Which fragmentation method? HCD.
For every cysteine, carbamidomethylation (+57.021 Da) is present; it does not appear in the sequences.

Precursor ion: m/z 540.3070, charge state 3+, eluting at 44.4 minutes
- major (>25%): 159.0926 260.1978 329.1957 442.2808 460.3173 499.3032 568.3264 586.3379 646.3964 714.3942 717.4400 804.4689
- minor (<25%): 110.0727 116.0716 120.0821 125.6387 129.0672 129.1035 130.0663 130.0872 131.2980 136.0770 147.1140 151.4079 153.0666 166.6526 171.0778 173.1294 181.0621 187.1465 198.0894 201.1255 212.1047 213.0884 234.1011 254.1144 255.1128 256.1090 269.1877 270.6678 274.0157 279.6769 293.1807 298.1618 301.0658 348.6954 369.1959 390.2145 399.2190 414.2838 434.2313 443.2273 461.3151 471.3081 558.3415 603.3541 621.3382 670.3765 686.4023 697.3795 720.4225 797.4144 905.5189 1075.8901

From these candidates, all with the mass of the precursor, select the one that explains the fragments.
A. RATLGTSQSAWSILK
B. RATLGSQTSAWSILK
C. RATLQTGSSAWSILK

The answer is B. How many b and y ions does each candidate match? 10 for A, 13 for B and 9 for C.

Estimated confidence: 99%
Interpreted peaks:
  129.1035 y1-H2O
  130.0872 y1-NH3
  147.1140 y1
  159.0926 imm(W)
  173.1294 internal SI-CO
  187.1465 y3++
  201.1255 internal SI
  260.1978 y2
  329.1957 b3
  348.6954 b7-H2O++
  399.2190 b8-H2O++
  414.2838 a4
  442.2808 b4
  443.2273 b9-NH3++
  460.3173 y4
  471.3081 a5
  499.3032 b5
  558.3415 a6
  568.3264 b6-H2O
  586.3379 b6
  646.3964 y5
  686.4023 a7
  714.3942 b7
  717.4400 y6
  804.4689 y7
  905.5189 y8